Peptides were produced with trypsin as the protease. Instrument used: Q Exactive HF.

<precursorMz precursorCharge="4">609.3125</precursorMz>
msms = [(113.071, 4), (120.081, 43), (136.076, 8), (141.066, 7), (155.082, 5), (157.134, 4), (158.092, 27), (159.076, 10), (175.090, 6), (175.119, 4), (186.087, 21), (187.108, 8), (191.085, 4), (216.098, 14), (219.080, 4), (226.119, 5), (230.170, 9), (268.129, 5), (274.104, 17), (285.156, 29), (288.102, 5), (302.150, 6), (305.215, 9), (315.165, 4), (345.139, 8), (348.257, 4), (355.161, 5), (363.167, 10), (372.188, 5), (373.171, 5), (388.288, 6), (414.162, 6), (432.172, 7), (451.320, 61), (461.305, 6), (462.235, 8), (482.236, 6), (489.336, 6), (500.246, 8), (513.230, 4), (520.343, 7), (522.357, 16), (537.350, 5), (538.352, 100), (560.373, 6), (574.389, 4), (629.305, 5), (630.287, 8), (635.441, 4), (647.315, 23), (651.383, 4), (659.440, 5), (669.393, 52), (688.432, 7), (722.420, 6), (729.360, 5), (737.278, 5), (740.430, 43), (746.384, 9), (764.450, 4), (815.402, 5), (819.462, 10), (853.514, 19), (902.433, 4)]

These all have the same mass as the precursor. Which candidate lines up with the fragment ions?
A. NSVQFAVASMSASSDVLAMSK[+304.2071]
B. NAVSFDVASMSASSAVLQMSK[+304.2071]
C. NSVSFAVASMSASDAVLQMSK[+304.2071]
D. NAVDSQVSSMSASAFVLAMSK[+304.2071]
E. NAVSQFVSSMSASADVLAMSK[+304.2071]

NAVSQFVSSMSASADVLAMSK[+304.2071], choice E.

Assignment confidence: almost certain, 99%
Matched peaks:
120.081: F immonium
141.066: internal SA-H2O
158.092: a2
159.076: internal SA
186.087: b2
187.108: internal VS
191.085: internal SM-CO
216.098: internal SQ
219.080: internal SM
268.129: b3-NH3
274.104: internal SAD
285.156: b3
305.215: whole tag
315.165: internal VSQ
345.139: internal ASAD
355.161: b4-NH3
363.167: internal SQF
372.188: b4
373.171: internal SADV
451.320: y1
462.235: internal VSQF
482.236: b5-H2O
500.246: b5
520.343: y2-H2O
538.352: y2
629.305: b6-H2O
630.287: b6-NH3
647.315: b6
651.383: y3-H2O
669.393: y3
722.420: y4-H2O
729.360: b7-NH3
740.430: y4
746.384: b7
815.402: b8-H2O
853.514: y5
902.433: b9-H2O